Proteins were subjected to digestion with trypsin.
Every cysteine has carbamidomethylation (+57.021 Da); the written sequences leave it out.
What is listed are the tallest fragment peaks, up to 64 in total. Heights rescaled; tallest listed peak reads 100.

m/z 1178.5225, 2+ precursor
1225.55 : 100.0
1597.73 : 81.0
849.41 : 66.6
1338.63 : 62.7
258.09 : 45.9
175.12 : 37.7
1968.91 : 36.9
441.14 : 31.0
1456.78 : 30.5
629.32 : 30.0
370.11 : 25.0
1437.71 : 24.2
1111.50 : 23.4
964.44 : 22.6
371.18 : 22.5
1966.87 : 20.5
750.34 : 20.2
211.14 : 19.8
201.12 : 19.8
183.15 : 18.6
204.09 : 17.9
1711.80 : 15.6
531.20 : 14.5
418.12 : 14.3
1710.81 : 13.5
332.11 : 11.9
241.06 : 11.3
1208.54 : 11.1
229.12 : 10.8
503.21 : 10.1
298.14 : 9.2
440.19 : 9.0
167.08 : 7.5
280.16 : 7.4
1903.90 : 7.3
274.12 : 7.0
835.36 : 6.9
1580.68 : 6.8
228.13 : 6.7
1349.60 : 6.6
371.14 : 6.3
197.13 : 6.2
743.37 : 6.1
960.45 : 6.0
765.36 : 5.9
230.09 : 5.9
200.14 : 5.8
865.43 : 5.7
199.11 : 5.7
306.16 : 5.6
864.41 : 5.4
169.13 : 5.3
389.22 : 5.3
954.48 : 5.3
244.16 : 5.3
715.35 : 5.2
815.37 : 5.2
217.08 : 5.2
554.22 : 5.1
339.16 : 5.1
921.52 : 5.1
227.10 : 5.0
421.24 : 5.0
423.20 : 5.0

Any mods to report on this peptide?
Modifications to report: none.

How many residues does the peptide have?
19 residues in total.

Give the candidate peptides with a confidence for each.
1. EVCPCLCVINFDVSEEVMR	0.99

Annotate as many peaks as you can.
y10 at 1225.55; y13 at 1597.73; y7 at 849.41; y11 at 1338.63; int. CP at 258.09; y1 at 175.12; y12 at 1437.71; y9 at 1111.50; y8 at 964.44; int. PCL at 371.18; y6 at 750.34; a2 at 201.12; y14 13C at 1711.80; int. CPCL at 531.20; int. CPC at 418.12; y14 at 1710.81; b2 at 229.12; int. CL at 274.12; y13-NH3 at 1580.68; int. IN at 228.13; b3-H2O at 371.14; int. CP-CO at 230.09; int. IN-CO at 200.14; y2 at 306.16; int. SE at 217.08

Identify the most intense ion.
m/z 1225.55 is identified as y10, representing the last 10 residues (NFDVSEEVMR), charge 1+.